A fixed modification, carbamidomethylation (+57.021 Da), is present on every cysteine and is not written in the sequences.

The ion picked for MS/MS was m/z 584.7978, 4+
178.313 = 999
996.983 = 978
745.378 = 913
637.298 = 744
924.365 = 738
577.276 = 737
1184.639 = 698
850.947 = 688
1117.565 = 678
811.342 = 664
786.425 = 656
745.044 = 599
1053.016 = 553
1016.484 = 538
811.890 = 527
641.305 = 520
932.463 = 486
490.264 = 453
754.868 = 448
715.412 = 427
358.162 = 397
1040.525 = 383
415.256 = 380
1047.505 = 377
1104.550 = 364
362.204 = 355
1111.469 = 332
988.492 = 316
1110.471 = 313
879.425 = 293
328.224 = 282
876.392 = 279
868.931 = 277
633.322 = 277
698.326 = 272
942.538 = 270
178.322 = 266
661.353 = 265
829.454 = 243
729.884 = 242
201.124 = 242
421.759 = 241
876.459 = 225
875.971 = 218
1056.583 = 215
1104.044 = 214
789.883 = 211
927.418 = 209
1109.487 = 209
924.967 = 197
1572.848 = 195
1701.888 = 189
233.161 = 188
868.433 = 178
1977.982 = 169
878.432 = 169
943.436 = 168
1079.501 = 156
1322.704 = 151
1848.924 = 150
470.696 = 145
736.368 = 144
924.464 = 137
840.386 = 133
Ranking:
1) SKEQM[Oxidation]ELHHQNLNLQETLK, 0.99
Chemical formula: C98H162N30O34S; Backbone bonds with an ion: 17 of 18; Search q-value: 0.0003; Species: Homo sapiens; Order not shown by the fragments: Q15-E16
Matched peaks:
  233.16 c2
  362.20 c3
  490.26 c4
  577.28 c9 2+
  637.30 c5
  641.31 c10 2+
  661.35 z11 2+
  698.33 c11 2+
  715.41 z6
  729.88 z12 2+
  736.37 c18 3+
  745.04 z18 3+
  745.38 z18 3+ isotope
  754.87 c12 2+
  786.43 z13 2+
  811.89 c13 2+
  829.45 z7
  850.95 z14 2+
  868.43 c14 2+
  868.93 c14 2+ isotope
  879.43 c7
  924.46 z15 2+
  924.97 z15 2+ isotope
  942.54 z8
  988.49 z16 2+
  996.98 c16 2+
  1016.48 c8
  1047.51 c17 2+
  1053.02 z17 2+
  1056.58 z9
  1104.04 c18 2+
  1104.55 c18 2+ isotope
  1184.64 z10
  1322.70 z11+H
  1572.85 z13+H
  1701.89 z14+H
  1848.92 z15+H

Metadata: This one is from Homo sapiens. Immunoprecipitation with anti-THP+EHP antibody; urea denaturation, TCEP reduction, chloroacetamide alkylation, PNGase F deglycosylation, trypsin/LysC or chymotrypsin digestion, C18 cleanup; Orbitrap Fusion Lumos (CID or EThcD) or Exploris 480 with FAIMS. The sample: method: Orbitrap Fusion Lumos, trypsin digest, EThcD. The protease used was trypsin. Fragmentation | EThcD.